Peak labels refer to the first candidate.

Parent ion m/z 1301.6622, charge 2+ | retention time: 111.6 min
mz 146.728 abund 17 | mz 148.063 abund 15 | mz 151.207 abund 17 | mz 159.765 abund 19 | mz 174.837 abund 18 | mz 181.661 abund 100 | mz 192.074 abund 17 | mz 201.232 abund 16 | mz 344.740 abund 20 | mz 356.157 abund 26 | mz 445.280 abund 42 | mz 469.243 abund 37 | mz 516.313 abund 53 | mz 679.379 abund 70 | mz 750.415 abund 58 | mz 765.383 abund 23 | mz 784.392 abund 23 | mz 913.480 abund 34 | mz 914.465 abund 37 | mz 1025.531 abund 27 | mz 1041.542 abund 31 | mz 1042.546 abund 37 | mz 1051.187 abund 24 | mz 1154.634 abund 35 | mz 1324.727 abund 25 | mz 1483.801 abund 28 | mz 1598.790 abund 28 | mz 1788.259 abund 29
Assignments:
y5+ 445.28
y6+ +A 516.31
y7+ +Y 679.38
y8+ +A 750.42
y9+ +Y 913.48
y10+ +Q 1041.54
y11+ +I 1154.63
y13+ +GL 1324.73
b5-H2O+ 356.16
b6-H2O+ 469.24
b9-NH3+ 784.39
y10+ isotope 1042.55
Top candidate: GTGTGINTVGFDASGLIQYAYAGAGLK 90%
PTMs: none | Elemental formula: C116H180N30O38 | Monoisotopic mass: 2601.3075 Da | Precursor error: +0.9 ppm | Explained intensity: 52% | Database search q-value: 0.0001 | Source protein: NLP/P60 family protein (MT1617, Q7D8A9) | Residues: 90-116

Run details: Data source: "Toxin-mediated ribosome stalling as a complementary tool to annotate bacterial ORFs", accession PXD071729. The origin of the sample is Mycobacterium tuberculosis H37Rv. Enzymatic digestion was performed using trypsin. Instrument | Orbitrap Eclipse.